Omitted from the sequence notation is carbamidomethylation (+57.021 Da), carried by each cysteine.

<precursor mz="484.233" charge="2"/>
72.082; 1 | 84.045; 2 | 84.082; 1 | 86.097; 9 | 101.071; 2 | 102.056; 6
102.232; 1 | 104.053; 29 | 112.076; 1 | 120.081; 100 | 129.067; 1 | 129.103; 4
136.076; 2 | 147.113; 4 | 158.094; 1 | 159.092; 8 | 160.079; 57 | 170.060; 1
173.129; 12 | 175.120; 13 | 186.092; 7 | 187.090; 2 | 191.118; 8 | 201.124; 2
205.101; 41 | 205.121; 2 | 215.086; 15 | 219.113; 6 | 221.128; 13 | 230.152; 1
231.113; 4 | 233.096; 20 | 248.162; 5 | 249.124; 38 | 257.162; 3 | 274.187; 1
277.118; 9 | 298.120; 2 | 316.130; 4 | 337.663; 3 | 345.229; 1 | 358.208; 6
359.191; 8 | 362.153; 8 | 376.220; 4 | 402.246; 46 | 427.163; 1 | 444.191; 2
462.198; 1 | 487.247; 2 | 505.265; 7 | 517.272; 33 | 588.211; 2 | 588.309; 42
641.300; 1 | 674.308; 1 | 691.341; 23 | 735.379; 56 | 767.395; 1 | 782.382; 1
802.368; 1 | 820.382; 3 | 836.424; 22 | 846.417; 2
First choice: FEWEQTK
Est. probability: 0.90
Modifications: none; Elemental formula: C45H62N10O14; Intensity explained: 33%; Cleavages seen: 6 of 6; Protein: Catalase-peroxidase (katG, A0A8S8ZXI8); Location: 311-317; Organism: Sordaria macrospora; Observed mass: 966.451 Da; Residues the ladder does not order: none
Peak assignments:
72.082; 1 <unknown> | 84.045; 2 <imm E-H2O> | 84.082; 1 <imm K-NH3> | 86.097; 9 <unknown> | 101.071; 2 <imm Q> | 102.056; 6 <imm E>
102.232; 1 <unknown> | 104.053; 29 <unknown> | 112.076; 1 <unknown> | 120.081; 100 <imm F> | 129.067; 1 <unknown> | 129.103; 4 <y1-H2O>
136.076; 2 <unknown> | 147.113; 4 <y1> | 158.094; 1 <unknown> | 159.092; 8 <imm W> | 160.079; 57 <unknown> | 170.060; 1 <unknown>
173.129; 12 <unknown> | 175.120; 13 <unknown> | 186.092; 7 <unknown> | 187.090; 2 <unknown> | 191.118; 8 <unknown> | 201.124; 2 <unknown>
205.101; 41 <unknown> | 205.121; 2 <unknown> | 215.086; 15 <unknown> | 219.113; 6 <unknown> | 221.128; 13 <unknown> | 230.152; 1 <y2-H2O>
231.113; 4 <unknown> | 233.096; 20 <unknown> | 248.162; 5 <y2> | 249.124; 38 <a2> | 257.162; 3 <unknown> | 274.187; 1 <unknown>
277.118; 9 <b2> | 298.120; 2 <unknown> | 316.130; 4 <unknown> | 337.663; 3 <y5-NH3++> | 345.229; 1 <unknown> | 358.208; 6 <y3-H2O>
359.191; 8 <y3-NH3> | 362.153; 8 <unknown> | 376.220; 4 <y3> | 402.246; 46 <unknown> | 427.163; 1 <unknown> | 444.191; 2 <internal WEQ>
462.198; 1 <unknown> | 487.247; 2 <y4-H2O> | 505.265; 7 <y4> | 517.272; 33 <unknown> | 588.211; 2 <unknown> | 588.309; 42 <unknown>
641.300; 1 <unknown> | 674.308; 1 <y5-NH3> | 691.341; 23 <y5> | 735.379; 56 <unknown> | 767.395; 1 <unknown> | 782.382; 1 <unknown>
802.368; 1 <y6-H2O> | 820.382; 3 <y6> | 836.424; 22 <unknown> | 846.417; 2 <unknown>

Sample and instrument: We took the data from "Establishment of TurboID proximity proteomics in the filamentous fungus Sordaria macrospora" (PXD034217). Species of origin: Sordaria macrospora. Recorded for this sample: material: mycelium; medium: Sordaria Westergaard's medium with 50 nM biotin and 40 mg/L arginine; time: 4 days growth; treatment: biotin boost 10 µM, 30 min; extract: biotin affinity purification (Strep-Tactin). Enzymatic digestion was performed using trypsin. The instrument used was Q Exactive HF. Charge deconvolution was applied to those fragments whose charge was readable.